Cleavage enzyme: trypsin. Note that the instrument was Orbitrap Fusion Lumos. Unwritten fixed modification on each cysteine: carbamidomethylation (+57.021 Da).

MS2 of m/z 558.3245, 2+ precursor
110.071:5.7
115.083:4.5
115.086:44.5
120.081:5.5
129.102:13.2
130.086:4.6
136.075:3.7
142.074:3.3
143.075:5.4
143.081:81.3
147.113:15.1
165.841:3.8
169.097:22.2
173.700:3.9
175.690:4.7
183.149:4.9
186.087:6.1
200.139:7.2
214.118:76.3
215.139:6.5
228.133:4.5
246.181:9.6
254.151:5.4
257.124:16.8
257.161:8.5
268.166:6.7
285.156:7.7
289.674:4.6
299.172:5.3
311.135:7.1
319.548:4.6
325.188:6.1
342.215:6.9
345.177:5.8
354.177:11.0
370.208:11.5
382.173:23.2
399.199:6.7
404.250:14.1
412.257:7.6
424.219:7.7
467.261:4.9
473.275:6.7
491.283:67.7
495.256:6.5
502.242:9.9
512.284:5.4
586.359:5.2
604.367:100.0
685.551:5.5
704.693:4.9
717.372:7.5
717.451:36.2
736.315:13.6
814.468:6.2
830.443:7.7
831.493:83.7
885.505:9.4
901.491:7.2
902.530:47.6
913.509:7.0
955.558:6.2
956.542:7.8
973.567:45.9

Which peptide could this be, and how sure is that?
AAAANLISGTVK - 0.99

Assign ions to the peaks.
a2 = 115.09; y1-18 = 129.10; y1-17 = 130.09; b2 = 143.08; y1 = 147.11; int AN = 186.09; int NL-28 = 200.14; b3 = 214.12; int NL = 228.13; y2 = 246.18; int AAN = 257.12; a4 = 257.16; b4 = 285.16; int ANL = 299.17; int SGTV = 345.18; int AANL = 370.21; b5-17 = 382.17; b5 = 399.20; y4 = 404.25; int ANLI = 412.26; y5-18 = 473.28; y5 = 491.28; b6-17 = 495.26; b6 = 512.28; y6-18 = 586.36; y6 = 604.37; y7 = 717.45; y8-17 = 814.47; y8 = 831.49; y9-17 = 885.51; y9 = 902.53; y10-18 = 955.56; y10-17 = 956.54; y10 = 973.57

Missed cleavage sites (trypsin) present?
The peptide contains none.